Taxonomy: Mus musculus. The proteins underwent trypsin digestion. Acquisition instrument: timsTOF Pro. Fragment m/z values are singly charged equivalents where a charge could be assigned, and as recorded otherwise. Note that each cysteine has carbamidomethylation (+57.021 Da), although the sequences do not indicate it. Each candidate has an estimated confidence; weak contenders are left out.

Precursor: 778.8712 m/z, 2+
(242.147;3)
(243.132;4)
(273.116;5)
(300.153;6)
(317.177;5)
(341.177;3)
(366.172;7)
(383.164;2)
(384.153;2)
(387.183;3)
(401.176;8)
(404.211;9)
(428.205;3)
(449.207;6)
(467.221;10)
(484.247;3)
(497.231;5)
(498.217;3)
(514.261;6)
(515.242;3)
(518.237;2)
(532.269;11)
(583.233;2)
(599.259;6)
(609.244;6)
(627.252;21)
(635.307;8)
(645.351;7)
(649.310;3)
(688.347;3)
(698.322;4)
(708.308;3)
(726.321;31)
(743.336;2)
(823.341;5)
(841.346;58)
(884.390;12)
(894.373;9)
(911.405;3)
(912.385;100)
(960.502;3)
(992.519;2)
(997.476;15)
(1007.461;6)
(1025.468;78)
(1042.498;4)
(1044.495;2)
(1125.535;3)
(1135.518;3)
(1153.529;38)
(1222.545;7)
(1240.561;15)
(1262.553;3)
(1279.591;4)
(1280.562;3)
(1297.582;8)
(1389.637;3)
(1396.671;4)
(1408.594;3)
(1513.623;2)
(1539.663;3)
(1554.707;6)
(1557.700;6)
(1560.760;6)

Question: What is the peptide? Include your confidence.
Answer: HDLTCVN[Deamidated]ALQSGQI
Estimated probability: 99%

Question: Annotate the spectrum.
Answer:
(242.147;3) y2-H2O
(243.132;4) y2-NH3
(273.116;5) int(QSG)
(300.153;6) y3-NH3
(317.177;5) y3
(341.177;3) ?
(366.172;7) b3
(383.164;2) ?
(384.153;2) ?
(387.183;3) y4-NH3
(401.176;8) int(QSGQ)
(404.211;9) y4
(428.205;3) ?
(449.207;6) b4-H2O
(467.221;10) b4
(484.247;3) ?
(497.231;5) ?
(498.217;3) ?
(514.261;6) y5-H2O
(515.242;3) y5-NH3
(518.237;2) ?
(532.269;11) y5
(583.233;2) ?
(599.259;6) a5
(609.244;6) b5-H2O
(627.252;21) b5
(635.307;8) ?
(645.351;7) y6
(649.310;3) ?
(688.347;3) ?
(698.322;4) a6
(708.308;3) b6-H2O
(726.321;31) b6
(743.336;2) ?
(823.341;5) b7-H2O
(841.346;58) b7
(884.390;12) a8
(894.373;9) b8-H2O
(911.405;3) ?
(912.385;100) b8
(960.502;3) ?
(992.519;2) ?
(997.476;15) a9
(1007.461;6) b9-H2O
(1025.468;78) b9
(1042.498;4) ?
(1044.495;2) ?
(1125.535;3) a10
(1135.518;3) b10-H2O
(1153.529;38) b10
(1222.545;7) b11-H2O
(1240.561;15) b11
(1262.553;3) ?
(1279.591;4) ?
(1280.562;3) b12-NH3
(1297.582;8) b12
(1389.637;3) ?
(1396.671;4) ?
(1408.594;3) b13-NH3
(1513.623;2) ?
(1539.663;3) ?
(1554.707;6) ?
(1557.700;6) ?
(1560.760;6) ?

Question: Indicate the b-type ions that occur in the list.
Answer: b3, b4, b5, b6, b7, b8, b9, b10, b11 and b12.